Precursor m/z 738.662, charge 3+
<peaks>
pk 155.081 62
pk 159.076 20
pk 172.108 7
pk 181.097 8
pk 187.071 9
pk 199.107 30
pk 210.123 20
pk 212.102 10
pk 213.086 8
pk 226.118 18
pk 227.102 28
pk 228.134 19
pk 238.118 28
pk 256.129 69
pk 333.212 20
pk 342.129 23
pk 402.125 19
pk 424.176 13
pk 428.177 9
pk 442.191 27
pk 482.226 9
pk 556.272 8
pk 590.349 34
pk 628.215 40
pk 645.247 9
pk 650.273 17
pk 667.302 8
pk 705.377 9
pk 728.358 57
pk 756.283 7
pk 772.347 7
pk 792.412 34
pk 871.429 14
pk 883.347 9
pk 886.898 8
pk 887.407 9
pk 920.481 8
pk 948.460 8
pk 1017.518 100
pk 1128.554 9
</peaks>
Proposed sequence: ADPGTPEN[Deamidated]GNDQPQSDKESVK 0.70; or ADPGTPENGN[Deamidated]DQPQSDKESVK 0.15; or ADPGTPENGNDQ[Deamidated]PQSDKESVK 0.05
The fragments leave the site open.
Taxon: Homo sapiens; Observed mass: 2212.964 Da
Marked peaks, assuming the first:
int PG 155.08
a2 159.08
int TP-H2O 181.10
b2 187.07
int TP 199.11
int DP 213.09
int QP 226.12
int PE 227.10
a3 256.13
y3 333.21
int PEN[Deamidated] 342.13
int N[Deamidated]GND 402.13
int PQSD 428.18
b5 442.19
int PGTPE 482.23
int PQSDK 556.27
y5 590.35
int PEN[Deamidated]GND 628.22
b7-H2O 650.27
y6 705.38
y7 792.41
y16++ 886.90
y16++ 13C 887.41
y9 1017.52
y10-NH3 1128.55

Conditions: Sample: Homo sapiens. Sample conditions: material: colon mucosa biopsy (sigmoid); clinical group: ulcerative colitis (non-inflamed tissue); method: nanoLC C18, Q Exactive Plus, positive DDA, label-free. Protein cleavage by trypsin. The fragmentation method was HCD.